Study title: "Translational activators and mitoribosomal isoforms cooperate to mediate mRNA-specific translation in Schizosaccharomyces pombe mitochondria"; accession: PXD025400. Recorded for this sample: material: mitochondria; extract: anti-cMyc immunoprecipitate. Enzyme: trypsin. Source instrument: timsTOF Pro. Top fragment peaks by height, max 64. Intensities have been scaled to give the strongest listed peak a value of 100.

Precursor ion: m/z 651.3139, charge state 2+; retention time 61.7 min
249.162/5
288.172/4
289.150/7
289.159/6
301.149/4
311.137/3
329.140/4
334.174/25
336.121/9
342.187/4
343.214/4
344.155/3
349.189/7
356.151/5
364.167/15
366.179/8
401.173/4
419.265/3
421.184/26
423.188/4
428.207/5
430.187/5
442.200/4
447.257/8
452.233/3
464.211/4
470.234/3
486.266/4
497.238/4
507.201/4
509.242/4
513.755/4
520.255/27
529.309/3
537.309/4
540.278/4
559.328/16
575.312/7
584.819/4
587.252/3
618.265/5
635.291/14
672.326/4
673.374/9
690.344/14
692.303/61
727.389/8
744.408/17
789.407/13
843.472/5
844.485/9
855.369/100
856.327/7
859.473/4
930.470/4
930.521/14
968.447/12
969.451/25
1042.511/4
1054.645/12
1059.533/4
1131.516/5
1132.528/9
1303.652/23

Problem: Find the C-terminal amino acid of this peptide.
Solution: That is lysine (K).

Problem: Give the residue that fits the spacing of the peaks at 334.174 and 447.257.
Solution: Spacing 113.083 -> leucine or isoleucine (L/I), residue mass 113.084.

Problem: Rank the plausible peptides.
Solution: GIYLYGDVGC(cam)GK, very strong

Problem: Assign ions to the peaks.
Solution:
mz,ion
855.369,y8
692.303,y7
520.255,y5
421.184,y4
334.174,b3
364.167,y3
635.291,y6
968.447,y9
336.121,internal-YGD
447.257,b4
618.265,y6-NH3
1131.516,y10
497.238,internal-YLYG
419.265,a4
Another precursor seems to contribute: ELESVANPIMAK/2 at m/z 651.34, with y3 349.189, y5 559.328, y6 673.374, y7 744.408, y8 843.472